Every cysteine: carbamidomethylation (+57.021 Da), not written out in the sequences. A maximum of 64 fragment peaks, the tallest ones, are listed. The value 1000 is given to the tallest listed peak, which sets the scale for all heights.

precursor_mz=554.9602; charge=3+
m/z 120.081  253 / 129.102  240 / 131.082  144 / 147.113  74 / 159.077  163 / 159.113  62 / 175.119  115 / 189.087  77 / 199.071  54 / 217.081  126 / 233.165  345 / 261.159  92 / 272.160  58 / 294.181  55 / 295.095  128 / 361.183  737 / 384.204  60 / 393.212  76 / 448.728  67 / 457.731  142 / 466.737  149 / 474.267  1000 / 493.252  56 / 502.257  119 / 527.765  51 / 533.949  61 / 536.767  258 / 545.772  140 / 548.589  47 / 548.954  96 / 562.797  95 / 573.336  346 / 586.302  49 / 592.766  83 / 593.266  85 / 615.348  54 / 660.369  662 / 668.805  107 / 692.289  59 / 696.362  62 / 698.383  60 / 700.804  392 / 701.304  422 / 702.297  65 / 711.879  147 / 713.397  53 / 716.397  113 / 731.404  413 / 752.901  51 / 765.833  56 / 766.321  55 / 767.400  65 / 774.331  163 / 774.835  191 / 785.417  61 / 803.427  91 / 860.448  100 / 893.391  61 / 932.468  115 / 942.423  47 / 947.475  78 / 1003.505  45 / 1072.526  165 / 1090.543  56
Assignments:
  131.082 a2+
  159.077 b2+
  175.119 y1+
  189.087 int. ST
  199.071 int. SE-H2O
  217.081 int. SE
  272.160 b3+
  361.183 y3+
  393.212 b8-H2O++
  457.731 b9-H2O++
  466.737 b9++
  474.267 y4+
  493.252 b10-H2O++
  502.257 b10++
  536.767 b11-H2O++
  545.772 b11++
  548.954 p-H2O+++
  573.336 y5+
  586.302 b12-H2O++
  615.348 b6+
  660.369 y6+
  696.362 y13++
  698.383 b7-H2O+
  713.397 y7-H2O+
  716.397 b7+
  731.404 y7+
  752.901 y14++
  785.417 b8-H2O+
  803.427 b8+
  860.448 y8+
  932.468 b9+
  947.475 y9+
  1003.505 b10+
  1072.526 b11-H2O+
  1090.543 b11+
Sequence: SALKQSTSEASVLGER, probability 0.99
Modifications: none
Elemental formula: C68H119N21O27
Calculated mass: 1661.8584 Da
Backbone bonds with an ion: 11 of 15
Measured neutral mass: 1661.859 Da
Stretches of unproven order: S1-A2, K4-S6, G14-E15

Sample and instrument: Recorded for this sample: run type: standard. Fragmentation: HCD. Origin: chemical peptide synthesis.